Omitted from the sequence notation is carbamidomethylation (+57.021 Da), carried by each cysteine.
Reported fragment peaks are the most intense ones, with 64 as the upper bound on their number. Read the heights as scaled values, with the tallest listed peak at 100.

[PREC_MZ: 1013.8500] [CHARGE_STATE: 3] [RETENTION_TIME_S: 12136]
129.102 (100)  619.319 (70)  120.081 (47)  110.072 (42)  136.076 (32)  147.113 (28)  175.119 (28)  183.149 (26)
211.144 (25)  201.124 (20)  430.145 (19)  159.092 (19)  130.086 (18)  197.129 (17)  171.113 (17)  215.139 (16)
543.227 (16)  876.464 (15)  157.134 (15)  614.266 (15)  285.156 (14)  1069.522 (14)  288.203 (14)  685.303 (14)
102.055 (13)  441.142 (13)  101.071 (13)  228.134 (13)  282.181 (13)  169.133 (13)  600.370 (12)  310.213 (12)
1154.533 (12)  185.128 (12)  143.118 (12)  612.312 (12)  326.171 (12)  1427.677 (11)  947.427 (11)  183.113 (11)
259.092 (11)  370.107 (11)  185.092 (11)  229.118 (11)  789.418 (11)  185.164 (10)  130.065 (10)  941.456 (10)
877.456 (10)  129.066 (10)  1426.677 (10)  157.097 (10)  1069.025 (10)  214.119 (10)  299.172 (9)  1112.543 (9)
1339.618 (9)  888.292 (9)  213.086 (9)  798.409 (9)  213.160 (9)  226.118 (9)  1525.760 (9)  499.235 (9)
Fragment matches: {"175.119": "y1 +R", "619.319": "y5", "789.418": "y7 +GI", "876.464": "y8 +S", "1154.533": "y10 +YD", "1426.677": "y13 +SGK", "1525.760": "y14 +V", "1069.025": "y20^2", "1112.543": "y21^2 +S", "171.113": "b2 +IG", "612.312": "b7-H2O", "798.409": "b8-H2O", "143.118": "a2", "214.119": "GVG internal", "228.134": "VGA internal", "282.181": "PLA internal", "285.156": "GVGA internal", "136.076": "imm Y", "159.092": "imm W", "1069.522": "y20^2 iso1", "1427.677": "y13 iso1"}
Interpretation: IGVGAMTWSPLACGIVSGKYDSGIPPYSR, 0.90
PTMs: only the fixed ones; Calculated mass: 3038.4994 Da; Explained intensity: 33%; Cleavages seen: 10 of 28; Source protein: Voltage-gated potassium channel subunit beta-2 (KCNAB2, Q13303); Organism: Homo sapiens; Neutral mass: 3038.528 Da

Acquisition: In terms of species, the sample is from Homo sapiens. Sample conditions: material: peripheral blood mononuclear cells; treatment: inflammatory stimulation; extract: cytoplasmic protein fraction; method: Q Exactive, shotgun LC-MS/MS. Enzymatic digestion was performed using trypsin. Fragmentation: HCD.